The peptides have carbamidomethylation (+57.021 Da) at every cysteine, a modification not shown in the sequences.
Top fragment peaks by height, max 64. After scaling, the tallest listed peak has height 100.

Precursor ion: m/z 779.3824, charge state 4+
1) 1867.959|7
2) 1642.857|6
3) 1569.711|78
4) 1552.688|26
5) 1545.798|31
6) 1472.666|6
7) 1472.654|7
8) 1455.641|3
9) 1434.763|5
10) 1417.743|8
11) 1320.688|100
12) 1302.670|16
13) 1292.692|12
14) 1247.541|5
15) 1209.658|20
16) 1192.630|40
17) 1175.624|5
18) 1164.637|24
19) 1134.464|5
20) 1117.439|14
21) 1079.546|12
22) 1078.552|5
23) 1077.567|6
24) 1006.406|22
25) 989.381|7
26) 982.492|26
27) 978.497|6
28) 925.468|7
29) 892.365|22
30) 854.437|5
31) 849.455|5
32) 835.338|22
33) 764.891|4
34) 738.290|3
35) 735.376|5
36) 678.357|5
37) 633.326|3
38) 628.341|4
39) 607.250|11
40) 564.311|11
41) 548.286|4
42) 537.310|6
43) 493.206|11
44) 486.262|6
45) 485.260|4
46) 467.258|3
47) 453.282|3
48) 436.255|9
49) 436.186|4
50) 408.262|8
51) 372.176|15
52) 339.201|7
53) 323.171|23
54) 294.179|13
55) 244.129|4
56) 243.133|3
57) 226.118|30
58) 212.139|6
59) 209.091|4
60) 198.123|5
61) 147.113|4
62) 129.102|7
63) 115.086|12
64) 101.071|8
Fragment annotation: 147.113 (y1), 436.186 (y3), 493.206 (y4), 607.250 (y5), 738.290 (y6), 835.338 (y7), 892.365 (y8), 1006.406 (y9), 1134.464 (y10), 1247.541 (y11), 1472.666 (y13), 1569.711 (y14), 244.129 (b2), 628.341 (b5), 854.437 (b7), 925.468 (b8), 982.492 (b9), 1079.546 (b10), 1192.630 (b11), 1320.688 (b12), 1417.743 (b13), 1545.798 (b14), 1642.857 (b15), 548.286 (b15+++), 1867.959 (b17), 129.102 (y1-H2O), 989.381 (y9-NH3), 1117.439 (y10-NH3), 1455.641 (y13-NH3), 1552.688 (y14-NH3), 226.118 (b2-H2O), 1302.670 (b12-H2O), 764.891 (b14-NH3++), 1164.637 (a11), 1292.692 (a12), 323.171 (internal-PQP), 339.201 (internal-PLQ), 436.255 (internal-PLQP), 467.258 (internal-LQPQ), 564.311 (internal-PLQPQ), 678.357 (internal-PPQIQN), 101.071 (imm. Q)
Likeliest peptide: DKVERPEAGPLQPQPPQIQNGPMNGCEK
Probability correct: 99%
Not ruled out: n/a
Elemental formula: C131H212N40O44S2
Monoisotopic mass: 3113.5023 Da
Bond coverage: 21 of 27
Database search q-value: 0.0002
Observed mass: 3113.500 Da

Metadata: Protease used: trypsin. MS/MS acquired on Orbitrap Fusion Lumos.